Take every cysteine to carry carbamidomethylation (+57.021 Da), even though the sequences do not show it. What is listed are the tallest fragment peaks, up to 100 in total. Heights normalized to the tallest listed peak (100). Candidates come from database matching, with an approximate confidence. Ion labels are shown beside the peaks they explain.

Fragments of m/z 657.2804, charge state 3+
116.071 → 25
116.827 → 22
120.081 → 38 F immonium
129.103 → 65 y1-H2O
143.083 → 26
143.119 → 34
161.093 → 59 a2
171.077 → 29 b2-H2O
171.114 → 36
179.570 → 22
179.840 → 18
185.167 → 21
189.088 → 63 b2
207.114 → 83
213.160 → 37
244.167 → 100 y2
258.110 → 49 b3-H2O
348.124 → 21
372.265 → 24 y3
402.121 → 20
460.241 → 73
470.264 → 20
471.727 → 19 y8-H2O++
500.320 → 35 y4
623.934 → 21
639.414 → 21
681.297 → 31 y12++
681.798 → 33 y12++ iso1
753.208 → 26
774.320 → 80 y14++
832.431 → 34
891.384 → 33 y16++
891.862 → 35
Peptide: TSSFGEGNDDESDEQKPK
Estimated confidence: fairly confident
PTMs: none | Molecular formula: C79H120N22O37 | Precursor error: +0.5 ppm | Intensity explained: 52% | Bonds covered: 6 of 17 | Protein match: Uncharacterized protein (AXG93_1998s1250, A0A176VPV7) | Taxon: Marchantia polymorpha

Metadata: Origin (species): Marchantia polymorpha. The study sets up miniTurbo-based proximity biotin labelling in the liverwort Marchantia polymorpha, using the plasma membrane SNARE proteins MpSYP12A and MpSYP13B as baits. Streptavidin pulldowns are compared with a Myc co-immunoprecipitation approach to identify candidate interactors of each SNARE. Protease used: trypsin. MS/MS on Q Exactive, fragmentation by HCD.